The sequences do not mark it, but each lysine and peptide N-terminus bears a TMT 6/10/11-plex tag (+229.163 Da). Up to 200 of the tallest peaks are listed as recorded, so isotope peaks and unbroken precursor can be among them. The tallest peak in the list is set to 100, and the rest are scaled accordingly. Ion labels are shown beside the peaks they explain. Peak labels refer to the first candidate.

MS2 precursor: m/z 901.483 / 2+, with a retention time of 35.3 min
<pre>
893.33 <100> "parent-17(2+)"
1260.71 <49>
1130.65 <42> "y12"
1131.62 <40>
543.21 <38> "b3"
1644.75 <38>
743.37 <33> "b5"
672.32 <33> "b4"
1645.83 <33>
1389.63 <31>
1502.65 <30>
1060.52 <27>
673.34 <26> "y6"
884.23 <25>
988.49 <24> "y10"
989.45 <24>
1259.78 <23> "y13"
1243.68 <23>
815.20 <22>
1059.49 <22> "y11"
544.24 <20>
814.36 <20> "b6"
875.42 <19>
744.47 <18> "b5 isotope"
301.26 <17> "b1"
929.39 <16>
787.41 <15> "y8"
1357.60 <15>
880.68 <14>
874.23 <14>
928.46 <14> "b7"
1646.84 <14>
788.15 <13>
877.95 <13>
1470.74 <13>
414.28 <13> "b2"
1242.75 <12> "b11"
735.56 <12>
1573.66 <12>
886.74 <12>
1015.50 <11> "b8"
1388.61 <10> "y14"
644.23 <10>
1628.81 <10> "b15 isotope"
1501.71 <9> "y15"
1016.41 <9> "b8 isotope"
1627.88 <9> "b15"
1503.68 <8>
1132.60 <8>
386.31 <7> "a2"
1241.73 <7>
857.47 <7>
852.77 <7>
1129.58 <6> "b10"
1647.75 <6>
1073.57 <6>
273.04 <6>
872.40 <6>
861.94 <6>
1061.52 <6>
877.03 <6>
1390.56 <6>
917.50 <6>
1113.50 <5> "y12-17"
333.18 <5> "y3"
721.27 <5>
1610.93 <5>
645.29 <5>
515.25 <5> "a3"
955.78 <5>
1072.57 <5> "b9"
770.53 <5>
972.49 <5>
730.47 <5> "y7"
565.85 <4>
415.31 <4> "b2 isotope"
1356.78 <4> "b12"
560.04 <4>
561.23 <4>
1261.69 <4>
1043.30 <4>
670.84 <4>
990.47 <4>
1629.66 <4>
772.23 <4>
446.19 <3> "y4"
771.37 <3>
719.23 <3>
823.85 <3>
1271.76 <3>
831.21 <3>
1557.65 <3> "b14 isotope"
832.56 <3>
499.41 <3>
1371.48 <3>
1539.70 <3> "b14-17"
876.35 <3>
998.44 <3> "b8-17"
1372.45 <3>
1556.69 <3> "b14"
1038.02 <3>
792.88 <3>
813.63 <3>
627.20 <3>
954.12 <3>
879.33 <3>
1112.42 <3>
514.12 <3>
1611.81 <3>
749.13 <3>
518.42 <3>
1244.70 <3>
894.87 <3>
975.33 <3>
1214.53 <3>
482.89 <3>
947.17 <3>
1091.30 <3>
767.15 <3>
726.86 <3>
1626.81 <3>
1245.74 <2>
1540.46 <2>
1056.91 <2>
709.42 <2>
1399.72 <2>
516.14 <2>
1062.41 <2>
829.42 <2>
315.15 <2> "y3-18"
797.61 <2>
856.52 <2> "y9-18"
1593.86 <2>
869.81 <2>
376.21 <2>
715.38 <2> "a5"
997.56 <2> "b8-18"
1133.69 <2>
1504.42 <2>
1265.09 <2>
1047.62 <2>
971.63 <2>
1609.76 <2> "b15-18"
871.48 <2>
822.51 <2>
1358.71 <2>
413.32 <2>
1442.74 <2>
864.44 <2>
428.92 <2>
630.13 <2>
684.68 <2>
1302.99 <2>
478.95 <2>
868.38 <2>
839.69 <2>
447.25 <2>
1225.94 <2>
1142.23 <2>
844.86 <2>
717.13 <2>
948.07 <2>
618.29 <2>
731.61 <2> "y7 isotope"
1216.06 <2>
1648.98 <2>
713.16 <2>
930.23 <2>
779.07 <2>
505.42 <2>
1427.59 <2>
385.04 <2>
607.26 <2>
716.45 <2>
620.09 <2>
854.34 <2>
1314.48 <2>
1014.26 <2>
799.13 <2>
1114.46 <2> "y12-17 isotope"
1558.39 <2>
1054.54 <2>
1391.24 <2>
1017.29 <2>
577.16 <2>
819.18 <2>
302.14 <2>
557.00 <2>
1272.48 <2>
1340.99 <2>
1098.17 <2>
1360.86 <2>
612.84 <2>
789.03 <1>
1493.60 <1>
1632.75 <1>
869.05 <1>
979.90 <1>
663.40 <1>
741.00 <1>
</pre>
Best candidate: ALEEAANSGGLNLSAR (confident, 99%)
Modified residues: only the fixed ones | Formula: C72[13C]4H129N22[15N]O27 | Explained intensity: 39% | Backbone bonds with an ion: 15 of 15 | Protein match: Leucine-rich repeat and calponin homology domain-containing protein 1 (LRCH1, Q9Y2L9) | Residues: 66-81 | Neutral mass: 1800.951 Da | Residues whose order the peaks leave open: none

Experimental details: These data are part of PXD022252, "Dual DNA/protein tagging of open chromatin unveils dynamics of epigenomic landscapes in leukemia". Origin (species): Homo sapiens. The sample: material: nuclear lysate; extract: streptavidin enrichment of biotin-tagged chromatin proteins. The protease used was trypsin. The mass spectrometer used was LTQ Orbitrap, with CID as the fragmentation method. Fragment tolerance: 0.5 m/z.